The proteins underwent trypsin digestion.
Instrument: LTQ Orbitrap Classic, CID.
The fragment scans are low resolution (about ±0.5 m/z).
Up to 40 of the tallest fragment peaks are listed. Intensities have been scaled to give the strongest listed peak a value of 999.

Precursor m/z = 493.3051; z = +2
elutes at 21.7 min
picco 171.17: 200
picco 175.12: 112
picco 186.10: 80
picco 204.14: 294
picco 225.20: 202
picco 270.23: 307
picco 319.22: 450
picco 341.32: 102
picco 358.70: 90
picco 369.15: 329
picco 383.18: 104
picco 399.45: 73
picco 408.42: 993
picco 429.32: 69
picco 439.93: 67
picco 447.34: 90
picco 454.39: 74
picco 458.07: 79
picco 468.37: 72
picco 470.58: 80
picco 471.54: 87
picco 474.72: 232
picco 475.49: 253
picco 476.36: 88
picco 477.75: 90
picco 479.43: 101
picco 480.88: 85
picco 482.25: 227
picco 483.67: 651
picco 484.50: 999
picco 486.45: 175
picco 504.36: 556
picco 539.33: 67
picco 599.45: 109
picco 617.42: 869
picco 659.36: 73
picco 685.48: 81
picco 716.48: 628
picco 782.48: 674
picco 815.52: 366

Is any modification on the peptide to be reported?
No, none to report.

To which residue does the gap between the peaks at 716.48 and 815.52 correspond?
The interval measures 99.04 and matches valine (V), residue mass 99.07.

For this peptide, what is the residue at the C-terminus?
That is lysine (K).

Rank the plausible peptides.
1. AVVVIGKDGK | confident

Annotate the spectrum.
prec-H2O++ at 484.50, y8++ at 408.42, y6 at 617.42, b8 at 782.48, y7 at 716.48, y5 at 504.36, y3 at 319.22, y8 at 815.52, b4 at 369.15, b3 at 270.23, y2 at 204.14, b5 at 482.25, b2 at 171.17, y6-H2O at 599.45, a4 at 341.32, y7++ at 358.70, y4 at 447.34, y2-H2O at 186.10, y9++ at 458.07, a5 at 454.39, y8-H2O++ at 399.45, y4-H2O at 429.32, b6 at 539.33